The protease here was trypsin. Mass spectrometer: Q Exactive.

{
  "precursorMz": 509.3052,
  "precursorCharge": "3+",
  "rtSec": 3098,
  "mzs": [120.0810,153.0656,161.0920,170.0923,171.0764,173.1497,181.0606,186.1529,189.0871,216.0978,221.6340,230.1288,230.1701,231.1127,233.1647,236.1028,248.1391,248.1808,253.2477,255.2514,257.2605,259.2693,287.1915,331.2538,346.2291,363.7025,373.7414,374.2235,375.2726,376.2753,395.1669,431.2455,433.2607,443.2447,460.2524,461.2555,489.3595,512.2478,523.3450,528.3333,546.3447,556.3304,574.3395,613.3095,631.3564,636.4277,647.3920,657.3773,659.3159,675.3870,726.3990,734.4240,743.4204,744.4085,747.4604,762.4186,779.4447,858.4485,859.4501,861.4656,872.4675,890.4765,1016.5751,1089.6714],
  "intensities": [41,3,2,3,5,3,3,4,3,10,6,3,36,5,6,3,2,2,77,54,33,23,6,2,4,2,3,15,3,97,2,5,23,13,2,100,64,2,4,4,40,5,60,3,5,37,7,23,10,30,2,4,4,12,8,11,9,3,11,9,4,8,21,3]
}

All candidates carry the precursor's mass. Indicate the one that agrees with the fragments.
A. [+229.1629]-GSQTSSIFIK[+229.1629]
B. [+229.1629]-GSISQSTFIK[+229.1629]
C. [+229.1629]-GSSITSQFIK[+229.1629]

C: [+229.1629]-GSSITSQFIK[+229.1629]. The b and y ion matches total 6 for A, 7 for B and 10 for C.

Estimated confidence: 99%
Peak identities: immonium F 120.0810, TS-CO internal 161.0920, TS-H2O internal 171.0764, TS internal 189.0871, SQ internal 216.0978, intact tag 230.1701, b1 287.1915, a2 346.2291, b2 374.2235, y1 376.2753, a3 433.2607, b3-H2O 443.2447, b3 461.2555, y2 489.3595, a4 546.3447, b4-H2O 556.3304, b4 574.3395, y3 636.4277, a5 647.3920, b5-H2O 657.3773, b5 675.3870, a6 734.4240, b6-H2O 744.4085, y4-NH3 747.4604, b6 762.4186, b7-H2O 872.4675, b7 890.4765